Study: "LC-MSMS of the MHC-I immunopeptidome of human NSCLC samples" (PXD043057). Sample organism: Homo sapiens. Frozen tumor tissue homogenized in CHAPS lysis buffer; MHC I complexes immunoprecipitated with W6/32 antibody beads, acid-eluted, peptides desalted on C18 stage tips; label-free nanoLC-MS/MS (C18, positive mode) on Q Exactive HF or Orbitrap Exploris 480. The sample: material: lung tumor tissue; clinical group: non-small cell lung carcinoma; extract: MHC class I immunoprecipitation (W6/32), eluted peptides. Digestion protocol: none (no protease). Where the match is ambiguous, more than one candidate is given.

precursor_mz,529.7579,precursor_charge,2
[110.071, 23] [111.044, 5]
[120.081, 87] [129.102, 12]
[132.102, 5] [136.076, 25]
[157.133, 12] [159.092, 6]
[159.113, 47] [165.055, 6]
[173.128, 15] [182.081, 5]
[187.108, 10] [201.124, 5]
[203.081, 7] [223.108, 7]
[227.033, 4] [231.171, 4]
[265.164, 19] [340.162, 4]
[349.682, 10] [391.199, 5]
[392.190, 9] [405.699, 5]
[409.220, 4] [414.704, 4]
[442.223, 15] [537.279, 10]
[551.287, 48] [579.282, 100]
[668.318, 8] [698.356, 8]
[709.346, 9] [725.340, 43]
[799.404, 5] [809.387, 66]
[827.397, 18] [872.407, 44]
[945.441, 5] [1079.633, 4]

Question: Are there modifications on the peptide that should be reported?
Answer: No, none.

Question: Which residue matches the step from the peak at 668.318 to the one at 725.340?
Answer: It works out to 57.022, which fits glycine (G) (residue mass 57.021).

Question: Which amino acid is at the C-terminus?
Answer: Tyrosine, symbol Y.

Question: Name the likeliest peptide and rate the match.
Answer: SVFGMQARY, probability 99%

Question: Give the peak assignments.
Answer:
mz,ion
120.08,immonium F
136.08,immonium Y
159.11,a2
182.08,y1
187.11,b2
391.20,b4
392.19,y3-NH3
409.22,y3
537.28,y4
668.32,y5
725.34,y6
872.41,y7

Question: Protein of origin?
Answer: Thymidylate synthase (TYMS, P04818), residues 57 to 65.

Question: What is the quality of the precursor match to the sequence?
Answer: Taking 529.7580 as the calculated m/z, the error equals -0.2 ppm.

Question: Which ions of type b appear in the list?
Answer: b2 and b4.

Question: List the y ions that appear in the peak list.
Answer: y1, y3, y4, y5, y6 and y7.